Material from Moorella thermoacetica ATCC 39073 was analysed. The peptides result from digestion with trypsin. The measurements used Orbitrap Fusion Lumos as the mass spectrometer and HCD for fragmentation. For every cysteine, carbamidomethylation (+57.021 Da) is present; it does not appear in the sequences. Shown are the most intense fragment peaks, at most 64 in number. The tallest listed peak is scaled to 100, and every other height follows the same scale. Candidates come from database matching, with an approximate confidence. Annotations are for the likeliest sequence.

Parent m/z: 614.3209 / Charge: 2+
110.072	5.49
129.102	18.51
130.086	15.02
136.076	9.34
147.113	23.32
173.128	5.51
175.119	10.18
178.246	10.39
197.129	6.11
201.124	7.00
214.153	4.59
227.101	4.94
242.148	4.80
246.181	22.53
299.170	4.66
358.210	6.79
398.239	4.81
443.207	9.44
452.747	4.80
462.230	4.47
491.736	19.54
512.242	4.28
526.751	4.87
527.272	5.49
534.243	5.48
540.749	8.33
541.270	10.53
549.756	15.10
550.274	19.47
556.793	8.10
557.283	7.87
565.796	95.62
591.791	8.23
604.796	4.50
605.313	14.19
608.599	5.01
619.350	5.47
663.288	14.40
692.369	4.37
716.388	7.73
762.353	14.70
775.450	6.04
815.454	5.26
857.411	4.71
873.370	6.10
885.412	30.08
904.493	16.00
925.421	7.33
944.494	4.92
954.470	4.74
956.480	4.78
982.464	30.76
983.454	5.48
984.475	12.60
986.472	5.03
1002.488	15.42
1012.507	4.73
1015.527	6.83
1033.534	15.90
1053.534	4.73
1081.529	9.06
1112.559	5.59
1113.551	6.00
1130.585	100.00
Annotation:
mz,ion
147.113,y1 +K
246.181,y2 +V
619.350,y5 +PFE
775.450,y6 +R
904.493,y7 +E
452.747,y7^2+
1033.534,y8 +E
1130.585,y9 +P
565.796,y9^2+
982.464,b8
491.736,b8^2+
1081.529,b9 +V
541.270,b9^2+
129.102,y1-18
130.086,y1-17
1015.527,y8-18
1113.551,y9-17
556.793,y9-18^2+
557.283,y9-17^2+
954.470,a8
1053.534,a9
605.313,p-18^2+
227.101,int. PE
Candidates:
1) PPEERPFEVK (99%)
Modifications: none; Molecular formula: C56H86N14O17; Monoisotopic mass: 1226.6295 Da; Precursor mass error: -1.9 ppm; Intensity explained: 58%; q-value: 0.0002; Measured neutral mass: 1226.627 Da; Specificity: one end was not made by the enzyme